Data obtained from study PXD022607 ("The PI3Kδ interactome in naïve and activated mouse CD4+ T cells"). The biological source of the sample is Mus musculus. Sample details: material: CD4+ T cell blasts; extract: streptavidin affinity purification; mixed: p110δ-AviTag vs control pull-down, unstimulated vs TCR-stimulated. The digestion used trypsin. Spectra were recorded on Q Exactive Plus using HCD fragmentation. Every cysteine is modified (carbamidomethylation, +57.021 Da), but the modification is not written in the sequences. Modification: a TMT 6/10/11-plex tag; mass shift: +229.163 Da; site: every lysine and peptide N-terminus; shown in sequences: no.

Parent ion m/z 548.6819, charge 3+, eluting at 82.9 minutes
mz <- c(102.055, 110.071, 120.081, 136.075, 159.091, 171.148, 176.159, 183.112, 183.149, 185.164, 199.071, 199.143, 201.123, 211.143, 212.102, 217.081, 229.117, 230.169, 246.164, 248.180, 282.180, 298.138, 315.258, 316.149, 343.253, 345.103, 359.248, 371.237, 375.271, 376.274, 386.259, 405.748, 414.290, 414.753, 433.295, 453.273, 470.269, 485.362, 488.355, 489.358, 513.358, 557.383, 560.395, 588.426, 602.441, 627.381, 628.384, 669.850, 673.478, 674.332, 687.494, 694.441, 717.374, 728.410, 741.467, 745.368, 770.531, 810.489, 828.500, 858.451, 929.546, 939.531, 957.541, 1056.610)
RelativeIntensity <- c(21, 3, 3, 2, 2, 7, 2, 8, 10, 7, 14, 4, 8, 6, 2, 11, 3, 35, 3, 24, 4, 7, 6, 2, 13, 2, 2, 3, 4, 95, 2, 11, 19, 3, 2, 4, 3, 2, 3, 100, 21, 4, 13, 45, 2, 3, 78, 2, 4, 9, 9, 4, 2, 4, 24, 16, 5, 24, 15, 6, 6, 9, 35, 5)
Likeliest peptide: LAVDLSEVVIK (0.99)
Chemical formula: C70[13C]8H136N14[15N]2O21 | Explained intensity: 77% | Backbone bonds with an ion: 10 of 10 | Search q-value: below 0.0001 | Taxon: Mus musculus | Residues whose order the peaks leave open: none
Identified fragments: immonium E at 102.055, internal VV-CO at 171.148, internal LS-H2O at 183.112, internal SE-H2O at 199.071, internal VV at 199.143, internal LS at 201.123, internal SE at 217.081, internal DL at 229.117, tag ion at 230.169, internal DLS-H2O at 298.138, a1 at 315.258, internal DLS at 316.149, b1 at 343.253, y1-NH3 at 359.248, y1 at 376.274, b2 at 414.290, a3 at 485.362, y2 at 489.358, b3 at 513.358, y3 at 588.426, b4 at 628.384, y4 at 687.494, b5 at 741.467, b6-H2O at 810.489, b6 at 828.500, a7 at 929.546, b7-H2O at 939.531, b7 at 957.541, b8 at 1056.610